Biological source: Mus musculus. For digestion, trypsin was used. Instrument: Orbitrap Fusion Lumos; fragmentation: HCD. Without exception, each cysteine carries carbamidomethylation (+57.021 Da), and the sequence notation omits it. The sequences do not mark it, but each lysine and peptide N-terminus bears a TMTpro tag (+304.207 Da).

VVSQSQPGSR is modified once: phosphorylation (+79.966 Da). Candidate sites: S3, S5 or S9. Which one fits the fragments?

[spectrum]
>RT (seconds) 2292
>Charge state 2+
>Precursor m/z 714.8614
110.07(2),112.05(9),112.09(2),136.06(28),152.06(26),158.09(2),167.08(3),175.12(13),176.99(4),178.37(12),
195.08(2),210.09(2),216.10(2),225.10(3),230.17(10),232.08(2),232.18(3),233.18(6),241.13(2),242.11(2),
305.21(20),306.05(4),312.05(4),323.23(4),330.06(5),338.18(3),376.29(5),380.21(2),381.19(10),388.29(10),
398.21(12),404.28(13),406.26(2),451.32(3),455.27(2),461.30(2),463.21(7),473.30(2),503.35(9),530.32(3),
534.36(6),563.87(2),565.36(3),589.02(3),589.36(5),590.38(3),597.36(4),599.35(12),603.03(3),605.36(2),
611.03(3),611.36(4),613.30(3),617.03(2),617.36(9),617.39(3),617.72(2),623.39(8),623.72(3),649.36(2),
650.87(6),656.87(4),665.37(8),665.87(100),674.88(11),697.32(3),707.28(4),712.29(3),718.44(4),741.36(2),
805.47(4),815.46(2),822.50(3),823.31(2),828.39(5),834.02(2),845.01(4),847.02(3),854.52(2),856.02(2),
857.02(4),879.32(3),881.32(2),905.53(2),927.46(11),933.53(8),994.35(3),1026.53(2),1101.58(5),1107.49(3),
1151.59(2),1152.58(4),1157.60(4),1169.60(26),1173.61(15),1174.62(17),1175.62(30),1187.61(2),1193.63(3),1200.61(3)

S9 carries the modification: VVSQSQPGS(ph)R. A modification at S9 accounts for b5 at 805.47 and b6 at 933.53, whereas one at S5 does not. The assignment to S9 agrees with b4 at 718.44, b5 at 805.47 and b6 at 933.53, while the assignment to S3 does not.

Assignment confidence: firm
Labelled peaks:
112.09	immonium R-NH3
158.09	y1-NH3
175.12	y1
305.21	tag ion
376.29	a1
398.21	y4-H3PO4
404.28	b1
503.35	b2
590.38	b3
613.30	y6-H3PO4
665.87	precursor-H3PO4^2+
718.44	b4
741.36	y7-H3PO4
805.47	b5
828.39	y8-H3PO4
905.53	a6
927.46	y9-H3PO4
933.53	b6